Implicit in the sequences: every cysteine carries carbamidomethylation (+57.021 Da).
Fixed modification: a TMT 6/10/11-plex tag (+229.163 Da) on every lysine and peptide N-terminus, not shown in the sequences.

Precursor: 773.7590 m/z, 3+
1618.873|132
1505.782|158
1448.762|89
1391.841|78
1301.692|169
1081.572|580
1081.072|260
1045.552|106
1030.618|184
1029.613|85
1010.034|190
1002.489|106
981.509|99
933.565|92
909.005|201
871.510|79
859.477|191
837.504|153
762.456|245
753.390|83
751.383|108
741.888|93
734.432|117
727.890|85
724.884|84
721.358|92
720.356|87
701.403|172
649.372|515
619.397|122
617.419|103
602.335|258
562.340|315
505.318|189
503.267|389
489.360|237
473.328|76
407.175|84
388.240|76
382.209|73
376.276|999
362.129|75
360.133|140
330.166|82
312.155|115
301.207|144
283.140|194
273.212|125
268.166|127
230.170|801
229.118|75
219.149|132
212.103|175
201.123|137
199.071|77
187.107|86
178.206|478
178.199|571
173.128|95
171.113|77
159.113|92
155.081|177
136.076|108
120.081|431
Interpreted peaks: imm(F) 120.081, imm(Y) 136.076, intact tag 230.170, a1 273.212, b1 301.207, y1 376.276, b2 388.240, b3 503.267, b4 602.335, y3 617.419, b5 701.403, y10^2 724.884, y11^2 753.390, y5 837.504, y13^2 859.477, b7 871.510, y14^2 909.005, y16^2 1010.034, y9 1301.692, y10 1448.762, y11 1505.782, y12 1618.873
Leading candidate: ASDVVLGFAELEGYLQK with a sodium ion in place of a proton (+21.982 Da); the site is not settled
P(correct): 0.85
Alternatives: none of these (confidence 0.15)
From protein: Galactose mutarotase (Galm, Q8K157) | Protein positions: 52-68 | Protein's organism: Mus musculus | Observed mass: 2318.255 Da

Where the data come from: Organism(s): Mus musculus. Sample conditions: run type: fraction series; material: liver; genotype: Hlcs floxed; time: 24 h fasted; tmt mix: eGFP-injected control and iCre-injected Hlcs liver knockout; fraction: 9. Digestion: trypsin. Instrument used: Orbitrap Fusion Lumos. Fragmentation used: HCD.